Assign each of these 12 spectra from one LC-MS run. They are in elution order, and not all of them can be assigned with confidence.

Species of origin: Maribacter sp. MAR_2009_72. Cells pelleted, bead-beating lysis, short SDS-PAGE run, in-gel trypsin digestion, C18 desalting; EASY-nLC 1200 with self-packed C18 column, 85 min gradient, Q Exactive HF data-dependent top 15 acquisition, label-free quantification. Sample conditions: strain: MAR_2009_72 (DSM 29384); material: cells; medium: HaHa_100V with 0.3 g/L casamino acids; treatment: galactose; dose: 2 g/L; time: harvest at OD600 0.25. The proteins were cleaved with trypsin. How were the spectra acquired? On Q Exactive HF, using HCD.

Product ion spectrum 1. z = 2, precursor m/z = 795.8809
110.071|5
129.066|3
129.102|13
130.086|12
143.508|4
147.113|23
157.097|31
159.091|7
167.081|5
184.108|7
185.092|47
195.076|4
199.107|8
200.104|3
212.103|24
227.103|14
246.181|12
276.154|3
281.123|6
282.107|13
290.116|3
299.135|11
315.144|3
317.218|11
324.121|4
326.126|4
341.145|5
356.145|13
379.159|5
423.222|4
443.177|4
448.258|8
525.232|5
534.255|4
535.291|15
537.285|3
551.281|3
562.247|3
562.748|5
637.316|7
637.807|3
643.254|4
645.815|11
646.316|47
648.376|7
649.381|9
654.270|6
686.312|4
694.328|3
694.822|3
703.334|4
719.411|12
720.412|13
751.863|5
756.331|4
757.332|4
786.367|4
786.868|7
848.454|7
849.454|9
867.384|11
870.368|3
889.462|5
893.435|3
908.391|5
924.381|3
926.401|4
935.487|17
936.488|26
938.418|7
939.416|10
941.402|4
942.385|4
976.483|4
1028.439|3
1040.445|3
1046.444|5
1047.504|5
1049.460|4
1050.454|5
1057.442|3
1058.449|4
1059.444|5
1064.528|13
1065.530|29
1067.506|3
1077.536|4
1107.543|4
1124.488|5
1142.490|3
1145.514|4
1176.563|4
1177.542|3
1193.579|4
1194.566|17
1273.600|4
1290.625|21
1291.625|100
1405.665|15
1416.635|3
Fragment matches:
147.113: y1
246.181: y2
317.218: y3
448.258: y4
535.291: y5
648.376: y6
719.411: y7
848.454: y8
935.487: y9
1064.528: y10
1193.579: y11
1290.625: y12
645.815: y12^2
185.092: b2
299.135: b3
525.232: b5
654.270: b6
129.102: y1-18
130.086: y1-17
1047.504: y10-17
1273.600: y12-17
694.328: y13-17^2
167.081: b2-18
281.123: b3-18
282.107: b3-17
379.159: b4-17
157.097: a2
786.367: parent-17^2
290.116: internal SMA
341.145: internal NPE
356.145: internal PEE
443.177: internal PEES
643.254: internal PEESEA
646.316: y12^2 iso1
649.381: y6 iso1
720.412: y7 iso1
786.868: parent-17^2 iso1
849.454: y8 iso1
936.488: y9 iso1
1065.530: y10 iso1
1291.625: y12 iso1
Peptide call: SPNPEESEALSMAVK isolated at M+2, high
Modified residues: none | Elemental formula: C66H109N17O26S | Order taken from the database: S1-P2

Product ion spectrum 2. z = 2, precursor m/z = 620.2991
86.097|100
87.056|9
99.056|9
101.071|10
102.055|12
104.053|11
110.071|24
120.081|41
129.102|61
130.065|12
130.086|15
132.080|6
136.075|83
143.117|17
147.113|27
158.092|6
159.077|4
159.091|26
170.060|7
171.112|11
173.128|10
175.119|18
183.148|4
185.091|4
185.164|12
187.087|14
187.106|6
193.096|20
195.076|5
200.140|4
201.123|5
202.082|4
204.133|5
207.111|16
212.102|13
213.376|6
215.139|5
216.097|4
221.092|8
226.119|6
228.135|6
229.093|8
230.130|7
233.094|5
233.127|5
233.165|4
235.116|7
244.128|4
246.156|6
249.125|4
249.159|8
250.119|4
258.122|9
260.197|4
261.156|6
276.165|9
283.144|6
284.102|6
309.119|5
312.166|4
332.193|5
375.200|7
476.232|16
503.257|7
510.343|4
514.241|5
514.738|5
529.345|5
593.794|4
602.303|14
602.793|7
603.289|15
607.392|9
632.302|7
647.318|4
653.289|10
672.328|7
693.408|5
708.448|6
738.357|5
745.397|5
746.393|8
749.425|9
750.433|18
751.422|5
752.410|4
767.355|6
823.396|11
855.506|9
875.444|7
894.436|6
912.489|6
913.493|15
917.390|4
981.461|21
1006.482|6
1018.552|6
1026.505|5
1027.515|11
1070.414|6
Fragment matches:
175.119: y1
246.156: y2
375.200: y3
653.289: y5
823.396: y7
894.436: y8
981.461: y9
258.122: b2
158.092: y1-17
230.130: a2
216.097: internal SAG
86.097: immonium L/I
102.055: immonium E
136.075: immonium Y
159.091: immonium W
Peptide call: AWSAGIYDEAR isolated at M+1, medium

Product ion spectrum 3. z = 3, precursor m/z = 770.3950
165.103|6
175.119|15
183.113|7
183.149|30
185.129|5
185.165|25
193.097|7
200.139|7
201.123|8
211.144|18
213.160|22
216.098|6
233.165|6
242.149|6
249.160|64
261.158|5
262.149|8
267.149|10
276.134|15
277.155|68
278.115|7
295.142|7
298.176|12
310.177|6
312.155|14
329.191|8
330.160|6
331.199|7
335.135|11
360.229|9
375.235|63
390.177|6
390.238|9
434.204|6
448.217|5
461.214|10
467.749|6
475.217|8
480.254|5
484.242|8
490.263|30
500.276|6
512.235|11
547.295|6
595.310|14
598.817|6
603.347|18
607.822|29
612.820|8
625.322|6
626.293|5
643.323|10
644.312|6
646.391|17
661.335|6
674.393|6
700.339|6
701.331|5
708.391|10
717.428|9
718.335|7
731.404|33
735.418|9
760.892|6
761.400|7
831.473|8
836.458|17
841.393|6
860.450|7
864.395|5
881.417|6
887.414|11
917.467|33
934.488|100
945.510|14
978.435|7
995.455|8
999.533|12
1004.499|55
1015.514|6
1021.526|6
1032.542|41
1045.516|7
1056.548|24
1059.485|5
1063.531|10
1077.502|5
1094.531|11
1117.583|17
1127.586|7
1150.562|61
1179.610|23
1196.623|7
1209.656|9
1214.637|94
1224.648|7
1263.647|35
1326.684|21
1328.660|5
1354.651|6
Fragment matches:
175.119: y1
375.235: y3
490.263: y4
603.347: y5
731.404: y7
860.450: y8
917.467: y9
1004.499: y10
1117.583: y11
1214.637: y12
607.822: y12^2
276.134: b2
390.177: b3
461.214: b4
661.335: b6
881.417: b8
995.455: b9
1094.531: b10
1196.623: y12-18
598.817: y12-18^2
643.323: b6-18
700.339: b7-18
701.331: b7-17
864.395: b8-17
978.435: b9-17
1077.502: b10-17
242.149: internal GAL
298.176: internal PLS
335.135: internal GYN
434.204: internal GYNV
448.217: internal IGYN
484.242: internal PLSGE
Peptide call: FQNASIGYNVPLSGEGALN[Deamidated]SLR isolated at M+1, fairly high
Modified residues: deamidation on N19 | Elemental formula: C101H158N28O34 | Order taken from the database: F1-Q2, S5-I6, G7-Y8, G16-A17, S20-L21

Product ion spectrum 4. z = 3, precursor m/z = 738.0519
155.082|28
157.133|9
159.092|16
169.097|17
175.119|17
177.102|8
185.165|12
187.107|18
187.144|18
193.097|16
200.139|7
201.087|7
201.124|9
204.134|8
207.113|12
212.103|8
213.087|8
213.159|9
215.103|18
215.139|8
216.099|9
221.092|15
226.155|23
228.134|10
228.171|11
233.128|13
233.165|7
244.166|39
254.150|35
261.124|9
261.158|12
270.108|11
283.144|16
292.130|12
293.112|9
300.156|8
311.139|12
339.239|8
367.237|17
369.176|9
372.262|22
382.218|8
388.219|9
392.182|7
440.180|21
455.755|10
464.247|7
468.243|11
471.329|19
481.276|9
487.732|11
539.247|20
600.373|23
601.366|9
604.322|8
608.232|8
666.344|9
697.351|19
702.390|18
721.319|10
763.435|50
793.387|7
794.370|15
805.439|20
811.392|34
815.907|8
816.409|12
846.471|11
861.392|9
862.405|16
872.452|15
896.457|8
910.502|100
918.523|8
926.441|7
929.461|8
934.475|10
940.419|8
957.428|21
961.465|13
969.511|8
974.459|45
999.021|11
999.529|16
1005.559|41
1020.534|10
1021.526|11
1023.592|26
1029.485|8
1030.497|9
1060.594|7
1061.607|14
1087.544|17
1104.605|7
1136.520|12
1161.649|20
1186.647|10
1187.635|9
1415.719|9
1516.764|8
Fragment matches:
244.166: y2
372.262: y3
471.329: y4
600.373: y5
763.435: y6
382.218: y6^2
910.502: y7
455.755: y7^2
1023.592: y8
1186.647: y9
1415.719: y11
1516.764: y12
815.907: y13^2
872.452: y14^2
999.021: y17^2
215.103: b2
369.176: b4
468.243: b5
226.155: y2-18
187.107: a2
254.150: internal PGV
270.108: internal DPG
367.237: internal PGVI
392.182: internal YEV
440.180: internal FYE
481.276: internal PGVIN
539.247: internal FYEV
816.409: y13^2 iso1
999.529: y17^2 iso1
Peptide call: VDPGVINTDNYIFYEVKPK isolated at M+1, high
Modified residues: none | Elemental formula: C103H155N23O31 | Order taken from the database: V1-D2, P3-G4, D9-N10, P18-K19

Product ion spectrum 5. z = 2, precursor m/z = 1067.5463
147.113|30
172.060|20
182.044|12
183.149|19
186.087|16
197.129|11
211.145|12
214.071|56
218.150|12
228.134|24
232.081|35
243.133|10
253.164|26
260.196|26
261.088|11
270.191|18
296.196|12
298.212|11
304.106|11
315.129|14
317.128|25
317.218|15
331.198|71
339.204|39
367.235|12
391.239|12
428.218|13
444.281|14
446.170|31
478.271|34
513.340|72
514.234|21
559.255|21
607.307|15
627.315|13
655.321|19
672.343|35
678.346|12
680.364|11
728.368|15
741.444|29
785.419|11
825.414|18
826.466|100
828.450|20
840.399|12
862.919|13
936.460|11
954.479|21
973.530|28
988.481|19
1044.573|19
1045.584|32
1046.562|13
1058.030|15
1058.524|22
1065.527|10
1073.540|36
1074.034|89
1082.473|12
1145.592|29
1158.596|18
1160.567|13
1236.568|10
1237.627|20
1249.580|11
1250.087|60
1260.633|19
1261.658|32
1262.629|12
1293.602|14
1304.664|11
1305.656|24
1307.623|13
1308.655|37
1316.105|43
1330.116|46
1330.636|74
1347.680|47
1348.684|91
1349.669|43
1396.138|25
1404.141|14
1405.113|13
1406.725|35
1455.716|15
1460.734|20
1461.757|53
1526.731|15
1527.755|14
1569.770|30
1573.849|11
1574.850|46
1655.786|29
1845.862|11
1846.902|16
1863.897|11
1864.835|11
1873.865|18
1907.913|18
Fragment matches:
147.113: y1
260.196: y2
391.239: y3
478.271: y4
607.307: y5
678.346: y6
825.414: y7
988.481: y8
1863.897: y17
270.191: b2
1145.592: b11
1308.655: b12
1455.716: b13
728.368: b13^2
1655.786: b15
1873.865: b17
1845.862: y17-18
253.164: b2-17
862.919: b16-18^2
1058.030: parent-18^2
1058.524: parent-17^2
Peptide call: IRPEATGYGTVYFAESMLK isolated at M+1, high
Modified residues: none | Elemental formula: C97H149N23O29S | Order taken from the database: I1-R2, P3-V11

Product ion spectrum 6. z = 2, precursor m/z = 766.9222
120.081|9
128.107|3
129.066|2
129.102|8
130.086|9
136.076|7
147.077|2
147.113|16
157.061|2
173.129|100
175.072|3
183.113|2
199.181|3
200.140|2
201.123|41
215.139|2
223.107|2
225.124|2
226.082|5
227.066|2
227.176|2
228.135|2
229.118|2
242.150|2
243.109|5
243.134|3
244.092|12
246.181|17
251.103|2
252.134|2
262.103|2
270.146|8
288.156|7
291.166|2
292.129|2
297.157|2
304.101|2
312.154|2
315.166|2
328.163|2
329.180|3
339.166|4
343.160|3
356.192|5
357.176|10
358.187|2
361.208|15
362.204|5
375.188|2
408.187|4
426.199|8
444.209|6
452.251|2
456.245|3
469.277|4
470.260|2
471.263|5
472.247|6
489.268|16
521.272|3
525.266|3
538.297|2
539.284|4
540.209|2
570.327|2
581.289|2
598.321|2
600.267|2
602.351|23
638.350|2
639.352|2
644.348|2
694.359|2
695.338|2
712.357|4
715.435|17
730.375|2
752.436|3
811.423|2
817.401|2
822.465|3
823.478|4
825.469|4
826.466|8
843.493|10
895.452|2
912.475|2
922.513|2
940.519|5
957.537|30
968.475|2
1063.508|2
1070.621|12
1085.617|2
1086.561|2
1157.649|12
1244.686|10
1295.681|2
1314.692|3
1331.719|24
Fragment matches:
147.113: y1
246.181: y2
361.208: y3
489.268: y4
602.351: y5
715.435: y6
843.493: y7
957.537: y8
1070.621: y9
1157.649: y10
1244.686: y11
1331.719: y12
201.123: b2
288.156: b3
375.188: b4
817.401: b8
129.102: y1-18
130.086: y1-17
826.466: y7-17
940.519: y8-17
570.327: y10-18^2
1314.692: y12-17
183.113: b2-18
270.146: b3-18
357.176: b4-18
444.209: b5-18
912.475: b9-18
173.129: a2
147.077: internal SS-28
157.061: internal SS-18
175.072: internal SS
199.181: internal LL-28
200.140: internal LN-28
227.176: internal LL
228.135: internal LN
242.150: internal QL
243.109: internal NQ
244.092: internal QD
262.103: internal SSS
297.157: internal SLN-18
315.166: internal SLN
343.160: internal QDV
356.192: internal LNQ
456.245: internal LQDV
469.277: internal LNQL
470.260: internal LLQD
Peptide call: SISSSLNQLLQDVK isolated at M+1, high
Modified residues: none | Elemental formula: C65H114N18O24 | Order taken from the database: S1-I2

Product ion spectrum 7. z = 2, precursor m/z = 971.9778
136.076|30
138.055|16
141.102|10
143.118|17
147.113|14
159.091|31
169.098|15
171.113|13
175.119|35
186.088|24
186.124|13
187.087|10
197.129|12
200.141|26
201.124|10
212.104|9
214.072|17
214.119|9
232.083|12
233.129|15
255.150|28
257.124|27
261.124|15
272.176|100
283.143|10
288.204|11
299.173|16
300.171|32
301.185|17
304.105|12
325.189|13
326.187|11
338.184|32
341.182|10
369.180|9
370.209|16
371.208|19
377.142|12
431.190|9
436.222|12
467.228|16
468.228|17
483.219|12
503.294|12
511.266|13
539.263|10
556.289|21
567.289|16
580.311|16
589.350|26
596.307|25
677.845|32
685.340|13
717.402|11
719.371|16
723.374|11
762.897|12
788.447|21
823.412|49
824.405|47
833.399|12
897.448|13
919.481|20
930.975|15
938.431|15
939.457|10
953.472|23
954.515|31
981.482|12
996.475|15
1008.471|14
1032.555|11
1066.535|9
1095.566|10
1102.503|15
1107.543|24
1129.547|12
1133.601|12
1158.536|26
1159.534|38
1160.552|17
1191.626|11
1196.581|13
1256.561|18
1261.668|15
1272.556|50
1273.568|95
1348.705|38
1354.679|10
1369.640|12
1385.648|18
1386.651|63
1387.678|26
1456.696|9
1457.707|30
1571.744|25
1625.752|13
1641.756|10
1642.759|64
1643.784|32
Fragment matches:
175.119: y1
338.184: y2
467.228: y3
580.311: y4
823.412: y6
938.431: y7
1158.536: y9
1272.556: y10
1385.648: y11
1456.696: y12
1641.756: y14
300.171: b2
371.208: b3
556.289: b5
468.228: b4-17
539.263: b5-17
1457.707: b13-17
272.176: a2
257.124: internal ANA
299.173: internal IAN
370.209: internal IANA
136.076: immonium Y
159.091: immonium W
1159.534: y9 iso1
1273.568: y10 iso1
1386.651: y11 iso1
1642.759: y14 iso1
Peptide call: WIANAINGYDGWIEYR isolated at M+2, fairly high
Modified residues: none | Elemental formula: C91H125N23O25 | Order taken from the database: W1-I2, G8-Y9, G11-W12

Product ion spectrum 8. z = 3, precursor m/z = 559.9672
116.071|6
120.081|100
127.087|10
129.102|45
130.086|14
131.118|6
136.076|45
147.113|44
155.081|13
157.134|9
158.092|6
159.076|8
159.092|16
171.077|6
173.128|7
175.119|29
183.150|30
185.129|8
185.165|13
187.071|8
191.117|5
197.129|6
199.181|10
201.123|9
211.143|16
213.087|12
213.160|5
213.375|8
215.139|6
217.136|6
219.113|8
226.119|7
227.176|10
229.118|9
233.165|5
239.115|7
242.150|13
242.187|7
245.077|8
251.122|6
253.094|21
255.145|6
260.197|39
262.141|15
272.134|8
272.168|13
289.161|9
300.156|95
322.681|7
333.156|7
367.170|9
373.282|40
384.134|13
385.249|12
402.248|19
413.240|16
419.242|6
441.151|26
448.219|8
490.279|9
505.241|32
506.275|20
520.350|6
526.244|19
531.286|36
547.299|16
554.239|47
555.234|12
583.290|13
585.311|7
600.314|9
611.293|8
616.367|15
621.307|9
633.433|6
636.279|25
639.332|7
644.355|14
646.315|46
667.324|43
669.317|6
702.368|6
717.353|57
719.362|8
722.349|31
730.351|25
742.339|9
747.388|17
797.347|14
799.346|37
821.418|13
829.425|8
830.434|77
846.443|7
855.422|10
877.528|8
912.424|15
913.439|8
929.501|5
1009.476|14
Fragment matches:
175.119: y1
289.161: y2
402.248: y3
531.286: y4
646.315: y5
717.353: y6
830.434: y7
929.501: y8
155.081: b2
600.314: b6
747.388: b7
846.443: b8
158.092: y1-17
272.134: y2-17
583.290: b6-17
730.351: b7-17
829.425: b8-17
127.087: a2
300.156: internal LAD
333.156: internal FAN
120.081: immonium F
Peptide call: GPIFANFVLADEINR isolated at M+2, high
Modified residues: none | Elemental formula: C77H118N20O22 | Order taken from the database: G1-P2, I3-N6

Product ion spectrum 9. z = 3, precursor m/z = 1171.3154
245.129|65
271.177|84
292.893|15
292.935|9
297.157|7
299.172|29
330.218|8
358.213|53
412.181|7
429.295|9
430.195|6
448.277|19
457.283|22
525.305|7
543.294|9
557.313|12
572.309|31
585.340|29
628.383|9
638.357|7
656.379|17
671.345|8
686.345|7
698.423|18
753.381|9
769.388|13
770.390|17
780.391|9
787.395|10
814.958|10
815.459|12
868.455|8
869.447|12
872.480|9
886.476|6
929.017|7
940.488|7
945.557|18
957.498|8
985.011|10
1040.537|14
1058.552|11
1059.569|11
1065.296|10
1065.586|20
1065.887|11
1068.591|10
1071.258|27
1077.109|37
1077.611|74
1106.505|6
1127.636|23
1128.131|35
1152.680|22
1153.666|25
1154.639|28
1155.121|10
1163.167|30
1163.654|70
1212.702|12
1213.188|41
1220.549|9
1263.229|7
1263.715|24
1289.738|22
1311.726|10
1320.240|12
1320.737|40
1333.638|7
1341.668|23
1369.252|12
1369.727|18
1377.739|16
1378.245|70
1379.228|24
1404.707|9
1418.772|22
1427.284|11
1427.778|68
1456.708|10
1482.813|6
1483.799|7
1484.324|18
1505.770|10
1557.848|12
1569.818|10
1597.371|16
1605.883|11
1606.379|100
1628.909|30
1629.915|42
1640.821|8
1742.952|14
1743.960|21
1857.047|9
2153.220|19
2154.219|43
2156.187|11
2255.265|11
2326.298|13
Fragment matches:
448.277: y4
585.340: y5
698.423: y6
1152.680: y11
1289.738: y12
1418.772: y13
1628.909: y15
814.958: y15^2
1743.960: y16
872.480: y16^2
1857.047: y17
929.017: y17^2
2154.219: y20
1077.611: y20^2
2255.265: y21
1128.131: y21^2
2326.298: y22
1163.654: y22^2
1213.188: y23^2
1263.715: y24^2
1320.737: y25^2
1378.245: y26^2
1427.778: y27^2
1484.324: y28^2
1557.848: y29^2
1606.379: y30^2
299.172: b4
543.294: b6
656.379: b7
1068.591: y20-18^2
1154.639: y22-18^2
1155.121: y22-17^2
1311.726: y25-18^2
1369.252: y26-18^2
1369.727: y26-17^2
1597.371: y30-18^2
638.357: b7-18
271.177: a4
628.383: a7
245.129: internal PF
358.213: internal PFI
430.195: internal VDNT
457.283: internal VPFI
572.309: internal PFIVD
815.459: y15^2 iso1
1629.915: y15 iso1
Peptide call: AAGVPFIVDNTVATPSLLN[Deamidated]PIEHGANLVIHSLTK isolated at M+2, fairly high
Modified residues: deamidation on N19 | Elemental formula: C159H257N41O48 | From protein: O-acetylhomoserine sulfhydrylase (SAMN05192540_0407, A0A1H4JKG6) | Order taken from the database: A1-V4, P15-L17, P20-I21, G24-V28, S31-K34

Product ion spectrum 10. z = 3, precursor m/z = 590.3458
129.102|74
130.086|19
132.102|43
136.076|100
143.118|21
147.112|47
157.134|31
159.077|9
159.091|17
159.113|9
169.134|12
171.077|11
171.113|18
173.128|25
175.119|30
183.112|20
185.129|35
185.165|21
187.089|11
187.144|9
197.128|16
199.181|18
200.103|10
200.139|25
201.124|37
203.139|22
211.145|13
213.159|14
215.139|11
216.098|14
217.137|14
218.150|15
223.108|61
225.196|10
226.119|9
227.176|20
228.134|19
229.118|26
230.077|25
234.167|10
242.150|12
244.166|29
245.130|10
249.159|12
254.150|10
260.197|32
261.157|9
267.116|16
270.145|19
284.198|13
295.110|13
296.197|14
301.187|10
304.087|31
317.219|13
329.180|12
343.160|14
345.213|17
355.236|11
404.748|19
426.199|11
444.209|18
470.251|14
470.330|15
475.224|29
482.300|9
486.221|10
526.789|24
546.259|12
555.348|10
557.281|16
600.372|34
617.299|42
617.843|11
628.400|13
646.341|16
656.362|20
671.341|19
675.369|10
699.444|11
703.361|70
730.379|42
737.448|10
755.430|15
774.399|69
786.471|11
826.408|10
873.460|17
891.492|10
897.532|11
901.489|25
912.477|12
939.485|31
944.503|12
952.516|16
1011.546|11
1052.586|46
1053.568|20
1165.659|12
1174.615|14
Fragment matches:
147.112: y1
244.166: y2
345.213: y3
600.372: y6
699.444: y7
786.471: y8
216.098: b3
329.180: b4
444.209: b5
656.362: b7
755.430: b8
129.102: y1-18
130.086: y1-17
426.199: b5-18
301.187: a4
Peptide call: SGAIDIVVIDSVAALTPK, fairly high
Modified residues: none | Elemental formula: C79H137N19O26 | Order taken from the database: S1-A3, I6-V7, I9-D10, A13-L15

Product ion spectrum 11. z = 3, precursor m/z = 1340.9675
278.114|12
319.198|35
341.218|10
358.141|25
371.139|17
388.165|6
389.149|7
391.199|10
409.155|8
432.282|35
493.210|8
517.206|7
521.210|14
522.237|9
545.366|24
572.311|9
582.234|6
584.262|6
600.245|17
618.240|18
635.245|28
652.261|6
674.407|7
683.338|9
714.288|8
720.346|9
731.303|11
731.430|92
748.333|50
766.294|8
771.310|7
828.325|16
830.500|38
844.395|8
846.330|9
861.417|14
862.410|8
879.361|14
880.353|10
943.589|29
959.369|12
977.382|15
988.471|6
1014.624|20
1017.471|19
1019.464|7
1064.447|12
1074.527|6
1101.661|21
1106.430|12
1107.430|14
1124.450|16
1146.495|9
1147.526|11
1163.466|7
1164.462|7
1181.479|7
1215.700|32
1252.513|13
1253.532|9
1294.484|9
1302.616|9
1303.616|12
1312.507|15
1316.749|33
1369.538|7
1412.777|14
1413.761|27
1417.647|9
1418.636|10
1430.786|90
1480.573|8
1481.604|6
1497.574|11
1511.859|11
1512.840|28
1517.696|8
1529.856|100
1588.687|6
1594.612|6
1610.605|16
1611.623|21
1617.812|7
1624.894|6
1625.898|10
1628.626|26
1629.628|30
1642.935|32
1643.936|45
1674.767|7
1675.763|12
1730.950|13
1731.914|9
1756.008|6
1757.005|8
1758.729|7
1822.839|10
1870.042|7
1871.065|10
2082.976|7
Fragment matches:
319.198: y3
432.282: y4
545.366: y5
674.407: y6
731.430: y7
830.500: y8
943.589: y9
1014.624: y10
1101.661: y11
1215.700: y12
1316.749: y13
1430.786: y14
1529.856: y15
1642.935: y16
1756.008: y17
1870.042: y18
389.149: b3
517.206: b4
846.330: b9
977.382: b10
1124.450: b11
1181.479: b12
1312.507: b13
1369.538: b14
1497.574: b15
1628.626: b16
1412.777: y14-18
1413.761: y14-17
1511.859: y15-18
1512.840: y15-17
1625.898: y16-17
371.139: b3-18
600.245: b5-18
714.288: b7-18
771.310: b8-18
828.325: b9-18
959.369: b10-18
1106.430: b11-18
1107.430: b11-17
1163.466: b12-18
1164.462: b12-17
1294.484: b13-18
1480.573: b15-17
1610.605: b16-18
1611.623: b16-17
278.114: internal YN
341.218: internal NLI
358.141: internal MPE
388.165: internal MQQ
391.199: internal YNL
409.155: internal MYN
521.210: internal PEMY
522.237: internal MYNL
748.333: internal PEMYNL
1629.628: b16 iso1
1643.936: y16 iso1
1757.005: y17 iso1
Peptide call: EMQQTGGGGMFGMGQMPEMYNLIVNTNSALVGEILATK isolated at M+3, medium; or EMQQTGGGGMFGMGQMPEMYN[Deamidated]LIVNTNSALVGEILATK isolated at M+2, very low
Either deamidation, or the instrument picked a heavier isotope.

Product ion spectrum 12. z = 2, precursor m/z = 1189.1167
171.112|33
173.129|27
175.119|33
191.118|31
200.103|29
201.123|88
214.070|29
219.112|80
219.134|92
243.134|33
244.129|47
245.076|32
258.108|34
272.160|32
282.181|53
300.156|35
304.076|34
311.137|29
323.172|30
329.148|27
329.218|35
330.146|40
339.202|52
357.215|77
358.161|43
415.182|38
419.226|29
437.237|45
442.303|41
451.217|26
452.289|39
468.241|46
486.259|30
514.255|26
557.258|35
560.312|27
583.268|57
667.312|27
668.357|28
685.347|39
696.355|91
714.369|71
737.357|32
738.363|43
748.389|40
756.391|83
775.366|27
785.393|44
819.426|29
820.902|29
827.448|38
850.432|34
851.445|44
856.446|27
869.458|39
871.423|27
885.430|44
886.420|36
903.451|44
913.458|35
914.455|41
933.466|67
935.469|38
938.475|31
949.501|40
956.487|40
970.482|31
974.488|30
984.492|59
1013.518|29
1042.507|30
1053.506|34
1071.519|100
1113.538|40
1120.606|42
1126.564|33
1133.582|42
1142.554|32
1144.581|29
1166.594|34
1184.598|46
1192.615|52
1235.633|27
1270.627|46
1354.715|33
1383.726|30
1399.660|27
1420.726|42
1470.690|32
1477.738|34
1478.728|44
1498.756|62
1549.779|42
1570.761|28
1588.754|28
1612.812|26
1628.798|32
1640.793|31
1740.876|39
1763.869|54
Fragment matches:
219.134: y2
437.237: y4
1192.615: y11
1420.726: y13
1549.779: y14
201.123: b2
357.215: b4
714.369: b7
827.448: b8
956.487: b9
1071.519: b10
1184.598: b11
1383.726: b13
1498.756: b14
1740.876: b16
970.482: b18^2
272.160: y3-18
419.226: y4-18
282.181: b3-18
339.202: b4-18
452.289: b5-18
696.355: b7-18
938.475: b9-18
1053.506: b10-18
1166.594: b11-18
173.129: a2
329.218: a4
244.129: internal SVG
300.156: internal GLE
358.161: internal LED
415.182: internal GLED
Peptide call: LSVGLEDIEDLKADLEQAFASL isolated at M+1, high
Modified residues: none | Elemental formula: C105H170N24O38 | From protein: O-acetylhomoserine sulfhydrylase (SAMN05192540_0407, A0A1H4JKG6) | Order taken from the database: L1-S2, V3-G4, L5-D7, K12-A13, L15-E16, Q17-A18, F19-A20, S21-L22